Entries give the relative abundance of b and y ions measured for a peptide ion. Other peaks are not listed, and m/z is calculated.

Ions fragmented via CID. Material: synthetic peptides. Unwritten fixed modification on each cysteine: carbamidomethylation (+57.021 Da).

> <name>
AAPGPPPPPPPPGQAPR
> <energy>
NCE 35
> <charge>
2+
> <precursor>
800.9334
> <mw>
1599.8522
555.806;4 y11^2+
604.333;3 y12^2+
652.859;22 y13^2+
729.896;100 y15^2+
782.420;1 b9
1110.605;2 y11
1207.658;2 y12

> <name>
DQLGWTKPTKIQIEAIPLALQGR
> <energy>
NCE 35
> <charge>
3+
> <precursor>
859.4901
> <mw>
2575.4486
357.177;2 b3
414.198;2 b4
473.283;2 y4
544.320;3 y5
600.278;4 b5
634.854;2 b11^2+
657.404;2 y6
698.883;2 b12^2+
701.325;5 b6
754.457;100 y7
755.425;43 b13^2+
819.946;3 b14^2+
829.420;2 b7
867.541;10 y8
874.525;6 y16^2+
912.007;30 b16^2+
938.578;19 y9
960.533;1 b17^2+
989.096;10 y18^2+
1017.075;1 b18^2+
1027.521;1 b9
1052.594;2 b19^2+
1067.621;15 y10
1082.136;3 y19^2+
1110.647;10 y20^2+
1155.616;3 b10
1167.189;1 y21^2+
1180.705;8 y11
1268.700;3 b11
1308.763;2 y12

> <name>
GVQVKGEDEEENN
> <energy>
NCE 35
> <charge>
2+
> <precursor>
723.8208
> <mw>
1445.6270
247.104;11 y2
285.156;23 b3
376.146;8 y3
384.224;32 b4
505.189;20 y4
512.319;12 b5
536.251;4 b10^2+
569.341;6 b6
600.773;17 b11^2+
634.231;21 y5
645.776;64 y11^2+
657.794;100 b12^2+
698.383;48 b7
749.258;23 y6
813.410;32 b8
878.301;4 y7
935.322;53 y8
942.453;43 b9
1063.417;26 y9
1071.495;51 b10
1162.486;20 y10
1200.538;53 b11
1290.544;2 y11
1314.581;7 b12

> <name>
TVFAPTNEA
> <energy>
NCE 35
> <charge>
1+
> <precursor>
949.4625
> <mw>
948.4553
531.241;100 y5
602.278;27 y6
617.329;2 b6
731.372;6 b7
749.346;33 y7
860.415;35 b8

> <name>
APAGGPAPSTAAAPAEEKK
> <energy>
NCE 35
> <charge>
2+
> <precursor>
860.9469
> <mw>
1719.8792
275.208;4 y2
297.156;2 b4
354.177;8 b5
404.250;5 y3
451.230;10 b6
522.267;21 b7
533.293;3 y4
551.791;1 y11^2+
600.317;21 y12^2+
604.330;3 y5
619.320;2 b8
635.836;3 y13^2+
684.362;18 y14^2+
701.383;83 y6
706.352;4 b9
712.873;15 y15^2+
741.383;38 y16^2+
772.420;26 y7
776.902;22 y17^2+
807.400;5 b10
825.428;34 y18^2+
843.457;27 y8
878.437;7 b11
914.494;14 y9
949.474;18 b12
1015.542;11 y10
1020.511;56 b13
1102.574;7 y11
1117.564;2 b14
1188.601;5 b15
1199.627;100 y12
1270.664;5 y13
1317.643;12 b16
1367.717;25 y14
1424.738;5 y15
1446.686;17 b17
1481.759;6 y16
1552.797;7 y17
1574.781;5 b18

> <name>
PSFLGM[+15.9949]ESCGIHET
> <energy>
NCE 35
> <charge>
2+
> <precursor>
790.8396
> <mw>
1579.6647
249.108;3 y2
332.160;17 b3
386.167;31 y3
402.171;1 y7^2+
445.245;12 b4
499.251;3 y4
502.266;4 b5
540.210;2 y9^2+
556.273;13 y5
568.721;3 y10^2+
625.263;8 y11^2+
649.301;11 b6
666.789;77 b12^2+
698.797;18 y12^2+
716.303;23 y6
731.310;100 b13^2+
742.313;9 y13^2+
778.344;10 b7
803.335;22 y7
865.376;8 b8
932.378;30 y8
1025.407;6 b9
1079.413;13 y9
1082.428;4 b10
1136.435;76 y10
1195.512;43 b11
1249.519;21 y11
1332.571;9 b12
1396.587;7 y12
1483.619;2 y13

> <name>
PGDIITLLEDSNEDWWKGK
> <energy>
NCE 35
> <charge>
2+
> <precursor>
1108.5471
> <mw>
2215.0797
332.229;6 y3
383.193;20 b4
496.277;25 b5
518.309;19 y4
597.324;11 b6
632.783;1 y10^2+
704.388;60 y5
710.408;26 b7
753.847;1 y12^2+
810.389;2 y13^2+
819.415;23 y6
823.492;25 b8
860.912;5 y14^2+
917.455;17 y15^2+
948.457;11 y7
952.535;26 b9
973.997;42 y16^2+
1006.984;3 b17^2+
1031.510;13 y17^2+
1035.494;12 b18^2+
1060.021;5 y18^2+
1062.500;23 y8
1067.562;61 b10
1149.532;97 y9
1154.594;5 b11
1264.559;73 y10
1268.637;6 b12
1393.602;93 y11
1397.679;16 b13
1506.686;100 y12
1512.706;60 b14
1619.770;36 y13
1698.786;15 b15
1720.818;67 y14
1833.902;13 y15
1884.865;10 b16

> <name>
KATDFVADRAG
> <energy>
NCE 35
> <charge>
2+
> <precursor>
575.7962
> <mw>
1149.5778
200.139;6 b2
301.187;4 b3
303.178;21 y3
416.214;32 b4
418.204;10 y4
425.706;1 y8^2+
476.230;2 y9^2+
489.242;40 y5
502.762;13 b9^2+
511.749;5 y10^2+
538.280;9 b10^2+
563.282;17 b5
588.310;32 y6
662.351;13 b6
733.388;7 b7
735.378;100 y7
848.415;17 b8
850.405;24 y8
951.453;56 y9
1004.516;8 b9
1022.490;54 y10